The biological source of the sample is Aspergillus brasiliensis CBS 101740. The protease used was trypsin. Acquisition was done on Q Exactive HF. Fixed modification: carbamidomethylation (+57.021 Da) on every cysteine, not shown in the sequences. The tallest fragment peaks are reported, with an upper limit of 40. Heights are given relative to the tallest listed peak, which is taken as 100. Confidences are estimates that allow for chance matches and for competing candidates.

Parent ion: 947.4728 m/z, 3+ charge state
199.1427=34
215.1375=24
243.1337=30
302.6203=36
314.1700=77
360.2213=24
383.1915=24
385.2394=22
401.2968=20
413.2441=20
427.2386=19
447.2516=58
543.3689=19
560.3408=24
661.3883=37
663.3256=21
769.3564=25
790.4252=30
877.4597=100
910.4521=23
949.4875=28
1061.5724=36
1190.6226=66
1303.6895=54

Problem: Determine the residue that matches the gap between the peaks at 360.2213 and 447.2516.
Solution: Taking the difference yields 87.0303, in agreement with serine (S), residue mass 87.0320.

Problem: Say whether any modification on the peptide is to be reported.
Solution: Negative.

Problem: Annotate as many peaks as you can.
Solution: 360.22 is y3; 447.25 is y4; 560.34 is y5; 661.39 is y6; 790.43 is y7; 877.46 is y8; 1061.57 is y10; 1190.62 is y11; 1303.69 is y12; 199.14 is b2; 314.17 is b3; 413.24 is b4; 663.33 is b6; 385.24 is a4; 215.14 is internal TL; 243.13 is internal IE

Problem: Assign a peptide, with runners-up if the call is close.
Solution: VVDVSYGGENGFNQAIELASETLSNVK (0.99)

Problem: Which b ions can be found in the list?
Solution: b2, b3, b4 and b6.

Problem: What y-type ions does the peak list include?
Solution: y3, y4, y5, y6, y7, y8, y10, y11 and y12.